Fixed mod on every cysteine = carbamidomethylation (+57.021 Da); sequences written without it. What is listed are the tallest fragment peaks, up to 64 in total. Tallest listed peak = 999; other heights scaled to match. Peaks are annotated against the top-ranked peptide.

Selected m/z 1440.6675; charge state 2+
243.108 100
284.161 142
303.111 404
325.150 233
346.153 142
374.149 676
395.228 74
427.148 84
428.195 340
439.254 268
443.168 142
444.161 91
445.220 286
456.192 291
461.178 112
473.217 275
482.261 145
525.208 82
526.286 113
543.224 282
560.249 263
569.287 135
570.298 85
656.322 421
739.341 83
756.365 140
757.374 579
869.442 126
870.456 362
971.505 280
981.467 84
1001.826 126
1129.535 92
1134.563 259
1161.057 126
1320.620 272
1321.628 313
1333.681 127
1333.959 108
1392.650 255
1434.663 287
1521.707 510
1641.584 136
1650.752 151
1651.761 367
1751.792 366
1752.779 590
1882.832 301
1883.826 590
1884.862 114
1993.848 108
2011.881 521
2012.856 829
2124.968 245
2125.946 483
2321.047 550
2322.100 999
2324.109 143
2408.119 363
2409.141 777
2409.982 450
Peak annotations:
243.11  internal GNA
284.16  internal VSP
303.11  b3
346.15  a4
374.15  b4
395.23  y3
439.25  internal PVIE
445.22  a5
456.19  b5-17
473.22  b5
482.26  y4
543.22  b6-17
560.25  b6
569.29  y5
570.30  internal PVIEM
656.32  y6
739.34  b8-17
756.37  b8
757.37  y7
869.44  b9
870.46  y8
971.51  y9
981.47  b10-17
1129.54  b11
1134.56  y10
1161.06  y21^2+
1320.62  y12
1321.63  y12 iso1
1434.66  y13
1521.71  y14
1650.75  y15
1751.79  y16
1882.83  y17
1883.83  y17 iso1
1993.85  b19-17
2011.88  y18
2124.97  y19
2321.05  y21
2408.12  y22
2409.14  y22 iso1
Sequence: MGNAVSPVIEMTESNGEYTLTSSSTFK
Probability: 99%
Formula: C122H194N30O46S2; Share of listed intensity explained: 66%; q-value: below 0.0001; Source protein: Fatty acid-binding protein, muscle (NEZAVI_LOCUS14213, A0A9P0MVU7); Location: 35-61; Organism: Nezara viridula; Order not fixed by the main ion series: M1-N3, P7-V8, G16-E17, T25-K27

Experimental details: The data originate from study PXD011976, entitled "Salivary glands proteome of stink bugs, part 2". The sample originates from Nezara viridula. Conditions of this sample: material: salivary glands; sex and stage: mature female; extract: soluble protein extract, trypsin digest. Digest: trypsin. Instrument of acquisition: Q Exactive Plus.